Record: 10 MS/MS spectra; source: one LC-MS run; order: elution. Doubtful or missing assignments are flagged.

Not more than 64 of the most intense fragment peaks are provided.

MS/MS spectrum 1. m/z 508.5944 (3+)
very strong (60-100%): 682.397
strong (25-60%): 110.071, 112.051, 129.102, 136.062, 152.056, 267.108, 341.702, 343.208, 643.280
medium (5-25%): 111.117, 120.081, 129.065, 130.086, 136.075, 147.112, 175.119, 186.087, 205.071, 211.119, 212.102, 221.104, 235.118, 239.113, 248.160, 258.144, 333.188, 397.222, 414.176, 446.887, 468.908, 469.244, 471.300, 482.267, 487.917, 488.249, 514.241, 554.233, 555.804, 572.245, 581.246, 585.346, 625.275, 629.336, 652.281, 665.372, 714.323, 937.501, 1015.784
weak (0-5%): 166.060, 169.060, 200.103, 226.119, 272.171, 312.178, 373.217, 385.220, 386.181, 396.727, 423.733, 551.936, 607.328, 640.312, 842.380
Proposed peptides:
- (fo)-THFGTAAQPNKPAR (prob. 80%)
- T(fo)HFGTAAQPNKPAR (prob. 5%)
Localization is not certain.
Precursor neutral mass: 1522.761 Da
Annotated peaks under the best match: {"imm. H": 110.071, "imm. F": 120.081, "y1": 175.119, "internal-AQ": 200.103, "internal-PN": 212.102, "internal-QP": 226.119, "a2": 239.113, "b2": 267.108, "y6-NH3++": 333.188, "y6++": 341.702, "y3": 343.208, "a3": 386.181, "y7-NH3++": 397.222, "b3": 414.176, "y4": 471.300, "b5-H2O": 554.233, "y11++": 555.804, "b5": 572.245, "y5": 585.346, "b6-H2O": 625.275, "y12++": 629.336, "b6": 643.280, "y6-NH3": 665.372, "y6": 682.397, "b7": 714.323, "b8": 842.380}

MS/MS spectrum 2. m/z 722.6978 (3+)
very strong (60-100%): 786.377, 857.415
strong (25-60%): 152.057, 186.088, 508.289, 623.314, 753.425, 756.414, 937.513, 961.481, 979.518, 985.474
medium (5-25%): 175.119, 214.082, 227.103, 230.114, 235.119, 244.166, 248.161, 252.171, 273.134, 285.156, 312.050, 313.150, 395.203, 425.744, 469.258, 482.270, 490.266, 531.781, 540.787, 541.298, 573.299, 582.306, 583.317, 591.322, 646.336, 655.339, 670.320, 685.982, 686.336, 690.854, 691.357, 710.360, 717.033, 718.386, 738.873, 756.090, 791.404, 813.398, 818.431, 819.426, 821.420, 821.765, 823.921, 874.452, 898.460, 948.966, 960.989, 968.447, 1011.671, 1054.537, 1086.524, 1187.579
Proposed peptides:
- (fo)-KLTRPEPETTQAYDLGYR (prob. 85%)
- K(fo)LTRPEPETTQAYDLGYR (prob. 5%)
Localization is not certain.
Precursor mass error: -1.7 ppm; Precursor neutral mass: 2165.072 Da
Annotated peaks under the best match: {"y1": 175.119, "internal-PE": 227.103, "internal-TQ": 230.114, "b2-H2O": 252.171, "y3": 395.203, "b7++": 425.744, "b8++": 490.266, "y4": 508.289, "b9-H2O++": 531.781, "b9++": 540.787, "b10-H2O++": 582.306, "y5": 623.314, "b11-H2O++": 646.336, "b11++": 655.339, "b12++": 690.854, "precursor-NH3+++": 717.033, "b6": 753.425, "y6": 786.377, "y7": 857.415, "y16++": 948.966, "y8-NH3": 968.447, "b8": 979.518, "y8": 985.474, "y9": 1086.524, "y10": 1187.579}

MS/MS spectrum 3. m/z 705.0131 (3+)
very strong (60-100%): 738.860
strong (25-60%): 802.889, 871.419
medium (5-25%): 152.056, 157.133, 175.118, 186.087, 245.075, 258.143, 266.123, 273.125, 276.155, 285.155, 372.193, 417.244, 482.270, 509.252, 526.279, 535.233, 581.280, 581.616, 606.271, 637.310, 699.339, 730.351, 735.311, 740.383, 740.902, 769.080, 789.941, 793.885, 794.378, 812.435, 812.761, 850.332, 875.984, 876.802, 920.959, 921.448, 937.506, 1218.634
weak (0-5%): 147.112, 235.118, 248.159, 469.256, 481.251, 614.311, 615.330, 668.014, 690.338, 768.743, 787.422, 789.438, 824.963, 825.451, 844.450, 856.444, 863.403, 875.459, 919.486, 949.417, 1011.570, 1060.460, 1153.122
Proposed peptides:
- (fo)-IMVHQPSGGFRGQASDIER (prob. 40%)
Precursor neutral mass: 2112.017 Da
Annotated peaks: {"y1": 175.118, "internal-GQ": 186.087, "internal-HQ": 266.123, "b2": 273.125, "b3": 372.193, "y3": 417.244, "b4": 509.252, "y10-NH3++": 581.280, "b5": 637.310, "y6": 690.338, "precursor-NH3+++": 699.339, "y14-NH3++": 730.351, "y14++": 738.860, "y15-H2O++": 793.885, "y15-NH3++": 794.378, "y15++": 802.889, "y16++": 871.419, "y17++": 920.959}

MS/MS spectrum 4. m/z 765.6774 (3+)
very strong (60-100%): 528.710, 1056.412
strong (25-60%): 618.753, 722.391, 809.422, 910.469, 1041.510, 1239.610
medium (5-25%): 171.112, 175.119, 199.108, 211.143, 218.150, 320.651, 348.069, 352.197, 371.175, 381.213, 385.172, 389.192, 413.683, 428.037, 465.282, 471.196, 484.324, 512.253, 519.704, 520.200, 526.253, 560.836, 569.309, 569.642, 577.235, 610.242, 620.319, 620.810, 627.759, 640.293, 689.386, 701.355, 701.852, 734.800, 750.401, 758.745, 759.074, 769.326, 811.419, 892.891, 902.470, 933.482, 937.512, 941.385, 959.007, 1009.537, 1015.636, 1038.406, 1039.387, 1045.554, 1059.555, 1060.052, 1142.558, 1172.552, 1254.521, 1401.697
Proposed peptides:
- (fo)-RFGHNEGDDPTMTSPLMYAK (prob. 90%)
Precursor mass error: +0.3 ppm; Precursor neutral mass: 2294.010 Da
Annotated peaks: {"internal-PT-CO": 171.112, "internal-PT": 199.108, "internal-PL": 211.143, "y2": 218.150, "b5++": 320.651, "y3": 381.213, "b6++": 385.172, "b3": 389.192, "b7++": 413.683, "b8++": 471.196, "y4": 512.253, "b9-H2O++": 519.704, "b9-NH3++": 520.200, "b4": 526.253, "b9++": 528.710, "b10++": 577.235, "b11-H2O++": 618.753, "b11++": 627.759, "b5": 640.293, "y6": 722.391, "b13-H2O++": 734.800, "y7": 809.422, "y8": 910.469, "b8": 941.385, "b9-H2O": 1038.406, "b9-NH3": 1039.387, "y9": 1041.510, "b9": 1056.412, "y10": 1142.558, "y11": 1239.610, "b11": 1254.521}

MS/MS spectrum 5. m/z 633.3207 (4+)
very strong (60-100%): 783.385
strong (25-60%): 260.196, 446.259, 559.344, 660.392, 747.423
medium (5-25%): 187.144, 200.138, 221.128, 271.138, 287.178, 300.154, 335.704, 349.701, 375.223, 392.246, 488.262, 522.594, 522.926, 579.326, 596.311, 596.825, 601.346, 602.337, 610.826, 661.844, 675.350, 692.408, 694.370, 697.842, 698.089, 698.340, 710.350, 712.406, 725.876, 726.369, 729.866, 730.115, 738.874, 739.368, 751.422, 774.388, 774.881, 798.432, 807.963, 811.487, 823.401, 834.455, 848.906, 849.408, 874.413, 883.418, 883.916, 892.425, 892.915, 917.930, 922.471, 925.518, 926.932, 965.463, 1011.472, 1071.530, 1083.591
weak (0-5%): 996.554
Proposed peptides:
- LW(diox)RLPLNASHETDMSSTIADLK (prob. 85%)
Precursor mass error: +0.1 ppm; Precursor neutral mass: 2529.254 Da
Annotated peaks: {"y2": 260.196, "internal-IAD": 300.154, "b5++": 349.701, "y3": 375.223, "y4": 446.259, "b3": 488.262, "b13+++": 522.594, "b13+++ isotope": 522.926, "y5": 559.344, "b4": 601.346, "b10++": 610.826, "y6": 660.392, "b11++": 675.350, "b12++": 725.876, "y7": 747.423, "b13-H2O++": 774.388, "b13-NH3++": 774.881, "b13++": 783.385, "b6": 811.487, "y8": 834.455, "b14++": 848.906, "b14++ isotope": 849.408, "b15-H2O++": 883.418, "b15-NH3++": 883.916, "b15++": 892.425, "b7": 925.518, "b16-H2O++": 926.932, "y18++": 965.463, "b8": 996.554, "b9": 1083.591}

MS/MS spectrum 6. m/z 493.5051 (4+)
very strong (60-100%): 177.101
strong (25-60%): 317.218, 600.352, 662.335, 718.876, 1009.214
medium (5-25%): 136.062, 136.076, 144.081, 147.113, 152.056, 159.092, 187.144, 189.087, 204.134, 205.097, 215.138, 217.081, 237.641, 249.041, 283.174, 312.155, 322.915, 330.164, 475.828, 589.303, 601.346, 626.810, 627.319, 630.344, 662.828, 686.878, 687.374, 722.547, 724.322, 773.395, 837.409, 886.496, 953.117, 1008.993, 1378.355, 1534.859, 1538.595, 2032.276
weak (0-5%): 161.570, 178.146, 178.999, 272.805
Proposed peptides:
- GFDTLLAHRPM(ox)DPWLGK at M+1 (prob. 98%)
Precursor neutral mass: 1969.991 Da (M+1 peak)
Annotated peaks: {"y1": 147.113, "imm. W": 159.092, "a2": 177.101, "internal-TL-CO": 187.144, "internal-DT-CO": 189.087, "y2": 204.134, "b2": 205.097, "internal-TL": 215.138, "internal-DT": 217.081, "internal-DTL-H2O": 312.155, "y3": 317.218, "internal-DTL": 330.164, "y15+++": 589.303, "y5": 600.352, "y10++": 626.810, "y11++": 662.335, "y12-CH4SO++": 686.878, "y12-CH4SO++ isotope": 687.374, "y12++": 718.876}

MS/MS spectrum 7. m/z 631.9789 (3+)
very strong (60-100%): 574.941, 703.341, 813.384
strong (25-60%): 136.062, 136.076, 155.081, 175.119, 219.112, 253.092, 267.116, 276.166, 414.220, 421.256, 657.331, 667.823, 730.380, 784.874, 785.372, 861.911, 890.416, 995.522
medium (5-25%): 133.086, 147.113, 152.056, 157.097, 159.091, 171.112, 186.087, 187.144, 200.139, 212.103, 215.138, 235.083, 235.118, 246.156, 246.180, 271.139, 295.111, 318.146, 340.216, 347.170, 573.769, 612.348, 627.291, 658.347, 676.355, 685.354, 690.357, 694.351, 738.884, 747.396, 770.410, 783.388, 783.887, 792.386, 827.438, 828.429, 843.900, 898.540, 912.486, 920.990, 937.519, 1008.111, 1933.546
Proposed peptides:
- IGPGYAGNWMRPGDFVR at M+1 (prob. 99%)
Precursor neutral mass: 1892.915 Da (M+1 peak)
Annotated peaks: {"imm. Y": 136.076, "imm. W": 159.091, "b2": 171.112, "y1": 175.119, "internal-GPG": 212.103, "internal-PGY": 318.146, "y3": 421.256, "y15+++": 574.941, "y11++": 667.823, "y6": 690.357, "y12++": 703.341, "y13++": 784.874, "y13++ isotope": 785.372, "y14++": 813.384, "y15++": 861.911, "y16++": 890.416}

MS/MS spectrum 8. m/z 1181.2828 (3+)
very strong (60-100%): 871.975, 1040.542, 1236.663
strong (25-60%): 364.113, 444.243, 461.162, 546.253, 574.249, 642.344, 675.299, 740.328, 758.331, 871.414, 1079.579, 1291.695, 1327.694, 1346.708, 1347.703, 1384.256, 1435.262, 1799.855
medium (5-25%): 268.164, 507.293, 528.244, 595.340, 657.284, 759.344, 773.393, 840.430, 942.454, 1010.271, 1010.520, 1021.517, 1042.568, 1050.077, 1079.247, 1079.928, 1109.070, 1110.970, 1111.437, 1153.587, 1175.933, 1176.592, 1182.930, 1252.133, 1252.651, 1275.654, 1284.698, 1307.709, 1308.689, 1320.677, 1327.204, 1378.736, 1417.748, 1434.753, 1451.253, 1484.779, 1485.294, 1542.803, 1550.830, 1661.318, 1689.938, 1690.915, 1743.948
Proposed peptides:
- (fo)-YDGPITTLAPEAEREKPPAVAAPVPAVMPTPAEK (prob. 40%)
Precursor neutral mass: 3540.827 Da
Annotated peaks: {"internal-GPI": 268.164, "b3": 364.113, "y4": 444.243, "b4": 461.162, "internal-PPAVAA": 507.293, "a5": 546.253, "b5": 574.249, "y6": 642.344, "b6-H2O": 657.284, "b6": 675.299, "b7-H2O": 758.331, "y7": 773.393, "b8-H2O": 871.414, "y18++": 871.975, "b9-H2O": 942.454, "y10": 1040.542, "y32+++": 1079.247, "b21-H2O++": 1109.070, "b22++": 1153.587, "y12": 1236.663, "y25++": 1291.695, "y13": 1307.709, "y26++": 1327.204, "y26++ isotope": 1327.694, "y14": 1378.736, "y29++": 1484.779, "b16": 1799.855}

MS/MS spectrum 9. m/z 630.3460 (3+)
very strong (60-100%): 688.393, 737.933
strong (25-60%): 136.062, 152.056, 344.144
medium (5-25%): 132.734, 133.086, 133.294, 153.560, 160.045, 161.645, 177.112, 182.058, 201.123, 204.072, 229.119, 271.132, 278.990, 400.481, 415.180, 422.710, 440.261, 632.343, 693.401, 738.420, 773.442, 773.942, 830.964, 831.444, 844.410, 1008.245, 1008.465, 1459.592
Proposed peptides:
- (fo)-SLDAVLSEVSRHPPVVR (prob. 30%)
- S(fo)LDAVLSEVSRHPPVVR (prob. 5%)
Localization is not certain.
Precursor neutral mass: 1888.016 Da
Annotated peaks under the best match: {"a2": 201.123, "b2": 229.119, "b3": 344.144, "b4": 415.180, "y12++": 688.393, "y13++": 737.933, "y14++": 773.442, "y14++ isotope": 773.942, "y15++": 830.964}

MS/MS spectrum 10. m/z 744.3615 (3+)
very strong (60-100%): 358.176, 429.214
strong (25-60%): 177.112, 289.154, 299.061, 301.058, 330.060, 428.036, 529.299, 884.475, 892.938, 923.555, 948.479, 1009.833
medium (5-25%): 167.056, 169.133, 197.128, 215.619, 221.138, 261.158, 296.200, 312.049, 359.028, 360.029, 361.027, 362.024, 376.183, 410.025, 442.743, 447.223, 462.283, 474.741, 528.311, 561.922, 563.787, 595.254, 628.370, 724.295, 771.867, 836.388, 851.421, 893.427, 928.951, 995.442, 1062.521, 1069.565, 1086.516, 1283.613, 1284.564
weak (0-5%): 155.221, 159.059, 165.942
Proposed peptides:
- (fo)-FLSALEGQSHANPPVWFM(ox)R (prob. 40%)
Precursor neutral mass: 2230.063 Da
Annotated peaks: {"a2": 261.158, "b2": 289.154, "b3-H2O": 358.176, "b3": 376.183, "b4-H2O": 429.214, "y7-CH4SO++": 442.743, "b4": 447.223, "y7++": 474.741, "y13++": 771.867, "y14++": 836.388, "y6": 851.421, "y7-CH4SO": 884.475, "y15++": 892.938, "y7": 948.479, "y8": 1062.521, "b12": 1283.613}

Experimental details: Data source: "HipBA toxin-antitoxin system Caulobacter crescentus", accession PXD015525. Species: Caulobacter vibrioides NA1000. Cells lysed by pressure disruption, TCA/acetone protein precipitation, Lys-C/trypsin digestion, SCX fractionation, Fe-IMAC phosphopeptide enrichment; nano-LC C18 reversed phase, Q Exactive data-dependent MS/MS, positive mode. Sample conditions: strain: NA1000; material: cells; genotype: wild type; time: exponential phase; medium: PYE; extract: SCX fraction, IMAC phosphopeptide enrichment. The enzyme used for digestion was trypsin. Instrument = Q Exactive; fragmentation = HCD.